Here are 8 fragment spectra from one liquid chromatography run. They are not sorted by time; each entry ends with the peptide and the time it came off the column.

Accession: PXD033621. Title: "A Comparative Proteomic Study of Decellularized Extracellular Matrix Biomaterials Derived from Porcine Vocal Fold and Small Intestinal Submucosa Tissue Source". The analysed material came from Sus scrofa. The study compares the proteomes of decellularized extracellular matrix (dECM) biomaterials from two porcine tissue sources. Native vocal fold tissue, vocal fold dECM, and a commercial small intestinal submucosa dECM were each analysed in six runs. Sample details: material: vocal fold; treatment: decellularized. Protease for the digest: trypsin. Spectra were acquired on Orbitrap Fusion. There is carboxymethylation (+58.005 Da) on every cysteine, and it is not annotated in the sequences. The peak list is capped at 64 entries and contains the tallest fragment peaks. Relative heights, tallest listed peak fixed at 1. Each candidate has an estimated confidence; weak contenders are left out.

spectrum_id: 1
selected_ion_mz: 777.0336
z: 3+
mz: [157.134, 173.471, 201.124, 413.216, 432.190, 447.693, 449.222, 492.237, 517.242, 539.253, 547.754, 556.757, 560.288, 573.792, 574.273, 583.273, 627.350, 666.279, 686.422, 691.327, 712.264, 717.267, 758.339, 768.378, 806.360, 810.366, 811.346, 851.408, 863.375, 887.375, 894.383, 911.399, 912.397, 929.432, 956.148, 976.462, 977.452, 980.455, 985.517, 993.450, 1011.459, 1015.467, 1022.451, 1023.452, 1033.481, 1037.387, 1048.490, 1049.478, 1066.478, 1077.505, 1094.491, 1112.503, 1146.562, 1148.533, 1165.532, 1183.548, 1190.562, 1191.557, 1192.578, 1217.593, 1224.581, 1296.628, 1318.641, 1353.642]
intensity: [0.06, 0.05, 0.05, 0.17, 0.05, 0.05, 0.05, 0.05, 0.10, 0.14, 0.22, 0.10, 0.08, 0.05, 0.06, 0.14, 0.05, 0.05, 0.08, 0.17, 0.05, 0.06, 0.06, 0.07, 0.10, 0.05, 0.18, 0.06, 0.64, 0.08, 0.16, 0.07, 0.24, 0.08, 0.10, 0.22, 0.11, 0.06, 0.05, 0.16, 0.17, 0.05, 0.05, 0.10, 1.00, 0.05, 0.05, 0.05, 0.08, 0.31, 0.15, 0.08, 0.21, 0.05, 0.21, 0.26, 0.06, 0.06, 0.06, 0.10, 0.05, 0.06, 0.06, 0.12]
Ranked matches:
- ALCNHDVTVTAIGIGDMFHEK	99%
Marked peaks: 413.216 y3; 560.288 y4; 691.327 y5; 806.360 y6; 863.375 y7; 432.190 y7(2+); 976.462 y8; 1033.481 y9; 517.242 y9(2+); 1146.562 y10; 573.792 y10(2+); 1217.593 y11; 1318.641 y12; 712.264 b6; 811.346 b7; 912.397 b8; 1011.459 b9; 1112.503 b10; 556.757 b10(2+); 1183.548 b11; 1296.628 b12; 1353.642 b13; 1015.467 y9-H2O; 894.383 b8-H2O; 447.693 b8-H2O(2+); 993.450 b9-H2O; 1094.491 b10-H2O; 547.754 b10-H2O(2+); 1165.532 b11-H2O; 583.273 b11-H2O(2+); 157.134 a2; 201.124 int VT
Elution time: 84.0 minutes

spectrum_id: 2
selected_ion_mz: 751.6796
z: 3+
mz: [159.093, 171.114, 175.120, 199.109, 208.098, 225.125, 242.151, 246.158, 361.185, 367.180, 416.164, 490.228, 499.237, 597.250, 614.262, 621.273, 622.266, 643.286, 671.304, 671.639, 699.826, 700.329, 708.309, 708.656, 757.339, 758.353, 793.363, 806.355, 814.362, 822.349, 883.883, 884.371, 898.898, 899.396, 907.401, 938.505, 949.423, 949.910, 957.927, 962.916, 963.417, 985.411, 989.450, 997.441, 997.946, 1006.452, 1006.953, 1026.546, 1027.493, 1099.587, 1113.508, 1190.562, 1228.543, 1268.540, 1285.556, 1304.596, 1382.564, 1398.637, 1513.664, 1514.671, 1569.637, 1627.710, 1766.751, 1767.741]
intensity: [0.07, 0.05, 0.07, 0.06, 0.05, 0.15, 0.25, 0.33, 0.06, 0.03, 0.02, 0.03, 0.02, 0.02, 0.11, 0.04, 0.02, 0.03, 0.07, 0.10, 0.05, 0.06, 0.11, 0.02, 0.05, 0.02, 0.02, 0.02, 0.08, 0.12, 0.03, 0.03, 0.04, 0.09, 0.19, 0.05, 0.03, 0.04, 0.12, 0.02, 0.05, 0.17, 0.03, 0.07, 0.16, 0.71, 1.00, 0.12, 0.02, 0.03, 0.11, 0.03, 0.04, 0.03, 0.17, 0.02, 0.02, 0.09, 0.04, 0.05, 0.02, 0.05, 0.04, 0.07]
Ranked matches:
- LQPTWNDLGDKYNSMEDAR	99%
Marked peaks: 175.120 y1; 246.158 y2; 361.185 y3; 490.228 y4; 621.273 y5; 708.309 y6; 822.349 y7; 985.411 y8; 1113.508 y9; 1228.543 y10; 1285.556 y11; 643.286 y11(2+); 1398.637 y12; 699.826 y12(2+); 1513.664 y13; 757.339 y13(2+); 1627.710 y14; 814.362 y14(2+); 907.401 y15(2+); 957.927 y16(2+); 1006.452 y17(2+); 671.304 y17(3+); 242.151 b2; 1268.540 y11-NH3; 898.898 y15-NH3(2+); 949.423 y16-NH3(2+); 997.441 y17-H2O(2+); 997.946 y17-NH3(2+); 225.125 b2-NH3; 171.114 int LG; 199.109 int PT; 499.237 int PTWN; 614.262 int PTWND; 159.093 imm. W; 671.639 y17(3+) iso1; 700.329 y12(2+) iso1; 1006.953 y17(2+) iso1; 1514.671 y13 iso1
Elution time: 63.4 minutes

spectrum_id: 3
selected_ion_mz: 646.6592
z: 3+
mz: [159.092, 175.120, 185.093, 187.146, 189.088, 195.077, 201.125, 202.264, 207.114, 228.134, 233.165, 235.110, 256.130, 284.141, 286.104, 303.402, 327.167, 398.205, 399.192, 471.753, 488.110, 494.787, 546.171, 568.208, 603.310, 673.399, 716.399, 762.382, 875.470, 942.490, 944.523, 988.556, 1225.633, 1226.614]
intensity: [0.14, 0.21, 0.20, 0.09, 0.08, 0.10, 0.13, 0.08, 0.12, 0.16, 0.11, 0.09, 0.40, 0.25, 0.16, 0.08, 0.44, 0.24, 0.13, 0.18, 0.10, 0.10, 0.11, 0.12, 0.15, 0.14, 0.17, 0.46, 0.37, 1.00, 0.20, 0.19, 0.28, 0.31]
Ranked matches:
- [Acetyl]-AAAAAVSEPWPELDLAER	99%
Marked peaks: 175.120 y1; 603.310 y5; 716.399 y6; 942.490 y8; 471.753 y8(2+); 1225.633 y10; 185.093 b2; 256.130 b3; 327.167 b4; 398.205 b5; 762.382 y13-NH3(2+); 228.134 a3; 284.141 int PW; 159.092 imm. W
Elution time: 123.2 minutes

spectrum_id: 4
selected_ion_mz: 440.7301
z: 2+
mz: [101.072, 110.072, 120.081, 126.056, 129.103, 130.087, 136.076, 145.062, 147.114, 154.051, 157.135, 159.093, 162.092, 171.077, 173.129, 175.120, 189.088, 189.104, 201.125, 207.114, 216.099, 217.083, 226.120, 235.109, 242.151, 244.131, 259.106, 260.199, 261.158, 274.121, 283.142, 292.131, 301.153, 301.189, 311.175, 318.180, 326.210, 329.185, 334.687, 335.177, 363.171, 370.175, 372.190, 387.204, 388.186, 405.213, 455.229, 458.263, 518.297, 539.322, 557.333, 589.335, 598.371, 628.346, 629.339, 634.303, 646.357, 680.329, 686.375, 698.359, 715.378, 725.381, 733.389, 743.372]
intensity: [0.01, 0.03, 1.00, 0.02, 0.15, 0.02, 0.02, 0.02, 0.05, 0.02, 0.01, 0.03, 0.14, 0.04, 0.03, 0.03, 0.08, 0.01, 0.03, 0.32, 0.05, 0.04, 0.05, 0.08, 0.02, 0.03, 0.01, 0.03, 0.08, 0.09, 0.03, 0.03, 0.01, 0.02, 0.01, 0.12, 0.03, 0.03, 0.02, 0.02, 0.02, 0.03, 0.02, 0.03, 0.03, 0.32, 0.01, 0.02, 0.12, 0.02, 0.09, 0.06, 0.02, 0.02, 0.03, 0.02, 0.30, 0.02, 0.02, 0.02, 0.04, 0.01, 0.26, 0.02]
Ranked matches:
- FSGAISGNK	99%
Marked peaks: 147.114 y1; 261.158 y2; 318.180 y3; 405.213 y4; 518.297 y5; 589.335 y6; 646.357 y7; 733.389 y8; 235.109 b2; 292.131 b3; 363.171 b4; 129.103 y1-H2O; 130.087 y1-NH3; 244.131 y2-NH3; 301.153 y3-NH3; 387.204 y4-H2O; 388.186 y4-NH3; 628.346 y7-H2O; 715.378 y8-H2O; 274.121 b3-H2O; 207.114 a2; 145.062 int SG; 173.129 int IS-CO; 201.125 int IS; 216.099 int SGA; 242.151 int GAI; 259.106 int SGN; 329.185 int SGAI; 372.190 int ISGN; 120.081 imm. F
Elution time: 17.0 minutes

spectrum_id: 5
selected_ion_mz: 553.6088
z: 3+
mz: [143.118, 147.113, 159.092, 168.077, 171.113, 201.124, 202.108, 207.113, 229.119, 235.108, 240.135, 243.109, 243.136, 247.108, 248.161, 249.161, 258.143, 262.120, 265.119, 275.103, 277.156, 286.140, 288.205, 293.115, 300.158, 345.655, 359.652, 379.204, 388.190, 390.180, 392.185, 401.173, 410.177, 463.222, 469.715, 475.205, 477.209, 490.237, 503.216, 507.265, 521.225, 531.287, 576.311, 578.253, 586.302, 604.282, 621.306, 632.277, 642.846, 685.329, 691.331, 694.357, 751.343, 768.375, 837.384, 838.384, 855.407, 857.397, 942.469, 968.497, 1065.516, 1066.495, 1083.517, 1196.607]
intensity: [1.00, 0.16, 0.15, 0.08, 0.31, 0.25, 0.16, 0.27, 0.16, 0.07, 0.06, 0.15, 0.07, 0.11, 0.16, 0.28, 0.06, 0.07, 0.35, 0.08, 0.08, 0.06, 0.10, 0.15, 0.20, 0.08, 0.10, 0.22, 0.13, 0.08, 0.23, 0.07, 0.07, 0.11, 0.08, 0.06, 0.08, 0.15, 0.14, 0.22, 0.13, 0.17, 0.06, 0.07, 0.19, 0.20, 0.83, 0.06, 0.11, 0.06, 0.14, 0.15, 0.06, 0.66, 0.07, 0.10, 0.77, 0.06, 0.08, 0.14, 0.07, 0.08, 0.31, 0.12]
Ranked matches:
- GLEYLDLSFNQMTK	99%
Marked peaks: 147.113 y1; 248.161 y2; 379.204 y3; 507.265 y4; 621.306 y5; 768.375 y6; 855.407 y7; 968.497 y8; 1083.517 y9; 1196.607 y10; 171.113 b2; 300.158 b3; 463.222 b4; 576.311 b5; 691.331 b6; 490.237 y4-NH3; 604.282 y5-NH3; 751.343 y6-NH3; 837.384 y7-H2O; 838.384 y7-NH3; 1065.516 y9-H2O; 1066.495 y9-NH3; 143.118 a2; 201.124 int LS; 207.113 int SF-CO; 229.119 int LD; 235.108 int SF; 243.109 int NQ; 243.136 int LE; 249.161 int YL-CO; 262.120 int FN; 265.119 int EY-CO; 275.103 int EY-H2O; 277.156 int YL; 293.115 int EY; 390.180 int FNQ; 392.185 int YLD; 477.209 int SFNQ; 521.225 int EYLD
Elution time: 101.2 minutes

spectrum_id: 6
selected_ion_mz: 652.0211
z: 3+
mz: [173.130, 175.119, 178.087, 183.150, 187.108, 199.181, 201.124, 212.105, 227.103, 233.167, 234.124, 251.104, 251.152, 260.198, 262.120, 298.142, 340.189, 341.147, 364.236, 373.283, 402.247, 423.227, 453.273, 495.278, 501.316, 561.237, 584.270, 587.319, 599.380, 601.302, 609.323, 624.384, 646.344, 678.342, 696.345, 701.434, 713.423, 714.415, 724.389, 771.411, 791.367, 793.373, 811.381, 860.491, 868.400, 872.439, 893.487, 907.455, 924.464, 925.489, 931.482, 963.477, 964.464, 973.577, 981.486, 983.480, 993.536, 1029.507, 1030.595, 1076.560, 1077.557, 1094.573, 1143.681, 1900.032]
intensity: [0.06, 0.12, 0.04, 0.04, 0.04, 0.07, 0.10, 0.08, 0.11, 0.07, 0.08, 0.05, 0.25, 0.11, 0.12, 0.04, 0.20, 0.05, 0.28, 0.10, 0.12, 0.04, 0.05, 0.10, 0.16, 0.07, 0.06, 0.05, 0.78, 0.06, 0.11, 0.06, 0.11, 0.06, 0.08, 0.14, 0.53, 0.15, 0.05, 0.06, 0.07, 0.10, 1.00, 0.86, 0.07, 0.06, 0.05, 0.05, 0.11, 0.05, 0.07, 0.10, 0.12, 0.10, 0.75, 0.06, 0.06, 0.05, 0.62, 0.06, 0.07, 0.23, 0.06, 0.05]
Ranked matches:
- IHLMNSDIGLFNPELLK	99%
Marked peaks: 260.198 y2; 373.283 y3; 599.380 y5; 713.423 y6; 860.491 y7; 973.577 y8; 1030.595 y9; 1143.681 y10; 251.152 b2; 364.236 b3; 495.278 b4; 609.323 b5; 811.381 b7; 924.464 b8; 981.486 b9; 1094.573 b10; 678.342 b12(2+); 793.373 b7-H2O; 963.477 b9-H2O; 964.464 b9-NH3; 1076.560 b10-H2O; 646.344 parent-NH3(3+); 212.105 int NP; 227.103 int PE; 234.124 int FN-CO; 262.120 int FN; 340.189 int PEL; 341.147 int NPE; 453.273 int PELL; 1077.557 b10-H2O iso1
Elution time: 102.3 minutes

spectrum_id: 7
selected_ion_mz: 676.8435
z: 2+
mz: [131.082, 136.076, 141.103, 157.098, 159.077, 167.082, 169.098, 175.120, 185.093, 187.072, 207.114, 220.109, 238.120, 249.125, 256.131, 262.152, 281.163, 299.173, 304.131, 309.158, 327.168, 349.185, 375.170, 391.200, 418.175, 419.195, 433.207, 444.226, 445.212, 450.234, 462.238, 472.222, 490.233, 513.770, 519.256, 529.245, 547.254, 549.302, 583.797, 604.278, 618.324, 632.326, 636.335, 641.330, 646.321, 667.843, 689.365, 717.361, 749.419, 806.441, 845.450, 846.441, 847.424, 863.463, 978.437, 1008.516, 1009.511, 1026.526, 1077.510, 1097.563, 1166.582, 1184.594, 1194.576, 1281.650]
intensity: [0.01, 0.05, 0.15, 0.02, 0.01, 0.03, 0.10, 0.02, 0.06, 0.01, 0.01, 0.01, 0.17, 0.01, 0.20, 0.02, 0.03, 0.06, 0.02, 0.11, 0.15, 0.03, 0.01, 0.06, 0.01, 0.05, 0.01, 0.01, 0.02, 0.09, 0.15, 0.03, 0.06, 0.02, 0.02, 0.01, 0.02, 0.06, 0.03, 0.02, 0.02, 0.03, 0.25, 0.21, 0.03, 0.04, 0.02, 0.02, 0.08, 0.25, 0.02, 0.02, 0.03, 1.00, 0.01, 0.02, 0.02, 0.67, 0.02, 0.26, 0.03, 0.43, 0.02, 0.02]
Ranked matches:
- APSAYGGLSVTSSR	99%
Marked peaks: 175.120 y1; 262.152 y2; 349.185 y3; 450.234 y4; 549.302 y5; 636.335 y6; 749.419 y7; 806.441 y8; 863.463 y9; 1026.526 y10; 513.770 y10(2+); 1097.563 y11; 1184.594 y12; 1281.650 y13; 641.330 y13(2+); 169.098 b2; 256.131 b3; 327.168 b4; 490.233 b5; 547.254 b6; 604.278 b7; 717.361 b8; 433.207 y4-NH3; 618.324 y6-H2O; 845.450 y9-H2O; 846.441 y9-NH3; 1008.516 y10-H2O; 1166.582 y12-H2O; 583.797 y12-H2O(2+); 632.326 y13-H2O(2+); 238.120 b3-H2O; 309.158 b4-H2O; 472.222 b5-H2O; 529.245 b6-H2O; 141.103 a2; 299.173 a4; 462.238 a5; 519.256 a6; 689.365 a8; 667.843 parent-H2O(2+); 131.082 int SA-CO; 157.098 int PS-CO; 159.077 int SA; 167.082 int PS-H2O; 185.093 int PS; 391.200 int YGGL; 419.195 int PSAY; 136.076 imm. Y; 1009.511 y10-H2O iso1
Elution time: 35.2 minutes

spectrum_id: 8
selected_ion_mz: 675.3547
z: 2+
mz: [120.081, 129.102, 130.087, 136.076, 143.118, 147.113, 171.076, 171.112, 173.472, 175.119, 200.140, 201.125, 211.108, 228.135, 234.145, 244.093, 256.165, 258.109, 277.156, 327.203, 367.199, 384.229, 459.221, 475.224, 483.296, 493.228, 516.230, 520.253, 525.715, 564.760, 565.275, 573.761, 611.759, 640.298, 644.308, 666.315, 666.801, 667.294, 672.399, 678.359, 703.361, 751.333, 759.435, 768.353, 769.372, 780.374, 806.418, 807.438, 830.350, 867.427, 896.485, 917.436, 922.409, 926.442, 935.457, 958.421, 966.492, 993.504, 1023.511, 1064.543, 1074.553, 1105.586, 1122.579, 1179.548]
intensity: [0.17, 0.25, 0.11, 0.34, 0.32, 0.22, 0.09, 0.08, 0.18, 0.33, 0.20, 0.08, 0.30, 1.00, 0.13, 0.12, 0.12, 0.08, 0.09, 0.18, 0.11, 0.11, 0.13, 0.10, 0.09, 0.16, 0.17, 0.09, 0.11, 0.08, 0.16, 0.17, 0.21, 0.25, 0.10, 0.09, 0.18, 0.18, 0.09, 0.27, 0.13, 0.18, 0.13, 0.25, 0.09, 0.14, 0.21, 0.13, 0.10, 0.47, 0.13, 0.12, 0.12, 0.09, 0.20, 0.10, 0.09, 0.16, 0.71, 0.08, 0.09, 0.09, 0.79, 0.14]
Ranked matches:
- VQVGVVQFSGDSK	99%
Marked peaks: 147.113 y1; 234.145 y2; 493.228 y5; 640.298 y6; 768.353 y7; 867.427 y8; 966.492 y9; 1023.511 y10; 1122.579 y11; 228.135 b2; 327.203 b3; 384.229 b4; 483.296 b5; 129.102 y1-H2O; 130.087 y1-NH3; 751.333 y7-NH3; 211.108 b2-NH3; 367.199 b4-NH3; 200.140 a2; 256.165 int VGV; 120.081 imm. F
Elution time: 50.3 minutes